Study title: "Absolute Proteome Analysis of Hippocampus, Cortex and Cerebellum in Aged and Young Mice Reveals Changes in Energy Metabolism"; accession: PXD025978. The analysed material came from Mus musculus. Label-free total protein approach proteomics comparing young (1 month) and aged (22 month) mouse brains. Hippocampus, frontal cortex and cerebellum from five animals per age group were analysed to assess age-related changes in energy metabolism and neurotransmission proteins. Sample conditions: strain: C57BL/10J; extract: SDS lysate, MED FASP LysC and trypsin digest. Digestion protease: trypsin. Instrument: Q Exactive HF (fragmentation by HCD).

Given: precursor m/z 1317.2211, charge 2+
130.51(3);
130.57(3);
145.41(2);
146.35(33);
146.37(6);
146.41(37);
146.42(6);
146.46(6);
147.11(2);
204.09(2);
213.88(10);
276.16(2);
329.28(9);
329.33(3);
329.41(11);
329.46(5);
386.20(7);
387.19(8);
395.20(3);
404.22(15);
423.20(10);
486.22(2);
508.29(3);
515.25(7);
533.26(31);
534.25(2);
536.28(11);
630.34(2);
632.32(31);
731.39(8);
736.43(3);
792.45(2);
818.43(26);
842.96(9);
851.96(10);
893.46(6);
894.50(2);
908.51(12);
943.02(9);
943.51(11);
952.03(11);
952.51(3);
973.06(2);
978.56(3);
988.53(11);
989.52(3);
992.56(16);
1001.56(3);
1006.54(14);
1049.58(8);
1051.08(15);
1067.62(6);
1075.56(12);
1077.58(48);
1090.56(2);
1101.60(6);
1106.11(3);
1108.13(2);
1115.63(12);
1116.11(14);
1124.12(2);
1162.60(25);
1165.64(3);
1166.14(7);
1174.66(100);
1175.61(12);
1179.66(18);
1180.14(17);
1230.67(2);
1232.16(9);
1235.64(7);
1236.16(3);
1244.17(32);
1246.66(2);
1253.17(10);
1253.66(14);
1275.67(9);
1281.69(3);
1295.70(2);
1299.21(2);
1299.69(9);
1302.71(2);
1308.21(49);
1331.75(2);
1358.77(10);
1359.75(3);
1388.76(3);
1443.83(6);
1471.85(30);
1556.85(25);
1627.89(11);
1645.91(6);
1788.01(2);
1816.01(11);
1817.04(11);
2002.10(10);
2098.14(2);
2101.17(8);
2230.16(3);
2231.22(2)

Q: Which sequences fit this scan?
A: AVDHINSRIAPALISSGISVVEQEK (prob. 99%)

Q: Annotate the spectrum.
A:
y1+	147.11
y2+	276.16
y3-H2O+	386.20
y3-NH3+	387.19
a4+	395.20
y3+	404.22
b4+	423.20
int. VEQE	486.22
a5+	508.29
y4-H2O+	515.25
y4+	533.26
b5+	536.28
y5+	632.32
y6+	731.39
b14++	736.43
y7+	818.43
b17-H2O++	842.96
b17++	851.96
b8+	893.46
b18++	908.51
b19-H2O++	943.02
b19-NH3++	943.51
b19++	952.03
y9+	988.53
b9-NH3+	989.52
y19++	992.56
b20++	1001.56
b9+	1006.54
y20++	1049.58
b21++	1051.08
y10+	1075.56
b10+	1077.58
y21++	1106.11
b22++	1115.63
y11+	1162.60
y22-H2O++	1165.64
y22-NH3++	1166.14
y22++	1174.66
b23++	1179.66
y23++	1232.16
b24-NH3++	1235.64
b24++	1244.17
y12+	1275.67
y24++	1281.69
precursor-H2O++	1308.21
b13+	1358.77
y13+	1388.76
a14+	1443.83
b14+	1471.85
y15+	1556.85
y16+	1627.89
b16+	1645.91
a18+	1788.01
b18+	1816.01
b20+	2002.10
y20+	2098.14
b21+	2101.17

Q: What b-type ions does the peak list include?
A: b4, b5, b8, b9, b10, b13, b14, b16, b17, b18, b19, b20, b21, b22, b23 and b24.

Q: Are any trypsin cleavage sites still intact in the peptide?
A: Count: 1. Location: after R8.